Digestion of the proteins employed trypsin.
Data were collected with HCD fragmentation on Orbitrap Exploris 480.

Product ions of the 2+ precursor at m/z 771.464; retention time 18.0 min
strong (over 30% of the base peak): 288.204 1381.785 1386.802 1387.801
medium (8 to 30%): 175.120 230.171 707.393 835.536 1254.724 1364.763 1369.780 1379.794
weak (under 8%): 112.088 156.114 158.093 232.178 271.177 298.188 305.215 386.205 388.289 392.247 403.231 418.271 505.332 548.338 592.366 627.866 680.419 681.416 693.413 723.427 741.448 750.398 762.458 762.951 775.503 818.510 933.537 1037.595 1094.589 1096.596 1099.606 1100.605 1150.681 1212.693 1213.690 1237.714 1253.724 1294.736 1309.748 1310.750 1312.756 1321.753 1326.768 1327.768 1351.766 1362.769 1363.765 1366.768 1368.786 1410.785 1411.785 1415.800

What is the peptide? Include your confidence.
{"[+304.2071]-SLSDK[+304.2071]DLR": "99%"}

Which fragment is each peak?
175.120: y1+, 288.204: y2+, 403.231: y3+, 835.536: y4+, 418.271: y4++, 1037.595: y6+, 1150.681: y7+, 392.247: b1+, 505.332: b2+, 592.366: b3+, 707.393: b4+, 1254.724: b6+, 627.866: b6++, 158.093: y1-NH3+, 271.177: y2-NH3+, 386.205: y3-NH3+, 818.510: y4-NH3+, 933.537: y5-NH3+, 762.458: parent-H2O++, 762.951: parent-NH3++, 548.338: DK[+304.2071] internal, 750.398: SDK[+304.2071]D internal, 112.088: imm(R-NH3), 305.215: intact tag

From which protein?
Cytochrome P450 4A12A (Cyp4a12a, Q91WL5), residues 303 to 310 (other genes whose proteins hold it: 1).

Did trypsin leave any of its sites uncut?
1 missed: after K5.